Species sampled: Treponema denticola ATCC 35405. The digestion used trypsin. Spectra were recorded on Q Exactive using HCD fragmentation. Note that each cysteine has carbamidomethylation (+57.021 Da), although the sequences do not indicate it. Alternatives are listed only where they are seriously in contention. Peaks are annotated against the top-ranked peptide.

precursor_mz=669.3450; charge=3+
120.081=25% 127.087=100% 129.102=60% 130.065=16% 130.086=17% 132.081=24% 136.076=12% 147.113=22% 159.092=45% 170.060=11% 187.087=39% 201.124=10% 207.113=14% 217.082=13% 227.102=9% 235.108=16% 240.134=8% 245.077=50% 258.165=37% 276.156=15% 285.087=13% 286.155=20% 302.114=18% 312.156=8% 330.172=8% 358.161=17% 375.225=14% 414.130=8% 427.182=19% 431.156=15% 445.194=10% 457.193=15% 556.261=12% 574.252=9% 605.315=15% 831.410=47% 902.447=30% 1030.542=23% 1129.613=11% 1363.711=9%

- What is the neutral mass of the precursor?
  Result 2005.013 Da; calc: (m/z − 1.00728) × 3.

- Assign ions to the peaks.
  147.11 [y1+ +K] | 276.16 [y2+ +E] | 375.23 [y3+ +V] | 605.32 [y5+ +TE] | 831.41 [y7+ +PE] | 902.45 [y8+ +A] | 1030.54 [y9+ +K] | 1129.61 [y10+ +V] | 1363.71 [y12+ +SF] | 286.16 [b2+ +VW] | 129.10 [y1-H2O+] | 130.09 [y1-NH3+] | 358.16 [internal DEI] | 431.16 [internal WDE] | 445.19 [internal DEIS] | 457.19 [internal PETE] | 556.26 [internal PETEV] | 120.08 [imm(F)] | 159.09 [imm(W)]

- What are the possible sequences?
  VWDEISFVKAPETEVEK
Est. probability: 98%

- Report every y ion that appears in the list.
  y1, y2, y3, y5, y7, y8, y9, y10 and y12.

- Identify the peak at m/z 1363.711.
  Peak at m/z 1363.711, assigned y12+: the last 12 residues (SFVKAPETEVEK), charge 1+.